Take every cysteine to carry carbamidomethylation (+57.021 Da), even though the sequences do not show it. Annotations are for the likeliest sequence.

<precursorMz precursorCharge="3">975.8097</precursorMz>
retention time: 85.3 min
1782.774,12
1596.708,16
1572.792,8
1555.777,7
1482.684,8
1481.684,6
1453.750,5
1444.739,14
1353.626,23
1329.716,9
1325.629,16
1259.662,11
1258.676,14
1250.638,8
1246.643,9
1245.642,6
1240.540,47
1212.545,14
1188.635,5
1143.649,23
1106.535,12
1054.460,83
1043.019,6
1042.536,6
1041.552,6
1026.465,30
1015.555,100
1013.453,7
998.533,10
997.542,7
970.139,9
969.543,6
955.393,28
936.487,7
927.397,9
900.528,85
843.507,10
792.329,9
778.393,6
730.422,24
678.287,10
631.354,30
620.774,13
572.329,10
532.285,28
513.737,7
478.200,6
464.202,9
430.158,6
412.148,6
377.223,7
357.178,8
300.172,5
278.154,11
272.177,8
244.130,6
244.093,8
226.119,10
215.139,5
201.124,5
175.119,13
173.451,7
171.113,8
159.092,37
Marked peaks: 175.119 [y1], 532.285 [y5], 631.354 [y6], 730.422 [y7], 843.507 [y8], 900.528 [y9], 1015.555 [y10], 1143.649 [y11], 572.329 [y11(2+)], 1258.676 [y12], 1329.716 [y13], 1444.739 [y14], 1572.792 [y15], 936.487 [y17(2+)], 678.287 [b5], 792.329 [b6], 955.393 [b7], 478.200 [b7(2+)], 1054.460 [b8], 1240.540 [b9], 620.774 [b9(2+)], 1353.626 [b10], 1481.684 [b11], 1596.708 [b12], 1782.774 [b14], 1013.453 [b16(2+)], 997.542 [y10-H2O], 998.533 [y10-NH3], 1555.777 [y15-NH3], 778.393 [y15-NH3(2+)], 927.397 [a7], 1026.465 [a8], 1212.545 [a9], 1325.629 [a10], 970.139 [p-NH3(3+)], 171.113 [GL internal], 244.093 [QD internal], 244.130 [DK internal], 272.177 [WI-CO internal], 300.172 [WI internal], 357.178 [IQD internal], 430.158 [QDAD internal], 159.092 [Imm-W], 1482.684 [b11 13C]
First choice: YQDRDNYVWIQDADKN(+0.98)GLVVGTQAR
Confidence in the match: 0.99
Not ruled out: none close
Mods: deamidation on N16
Chemical formula: C127H193N37O43
Precursor error: +0.7 ppm
Intensity explained: 85%
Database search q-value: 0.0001
Protein's organism: Fusobacterium nucleatum
Neutral mass: 2924.407 Da

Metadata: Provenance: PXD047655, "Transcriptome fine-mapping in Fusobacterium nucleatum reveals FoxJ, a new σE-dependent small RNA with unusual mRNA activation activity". Sample source (organism): Fusobacterium nucleatum subsp. nucleatum ATCC 23726. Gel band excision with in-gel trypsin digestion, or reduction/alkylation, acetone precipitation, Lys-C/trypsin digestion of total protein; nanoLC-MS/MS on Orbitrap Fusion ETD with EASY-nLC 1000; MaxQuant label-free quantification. The digest was prepared with trypsin. How were the spectra acquired? On Orbitrap Fusion, using HCD.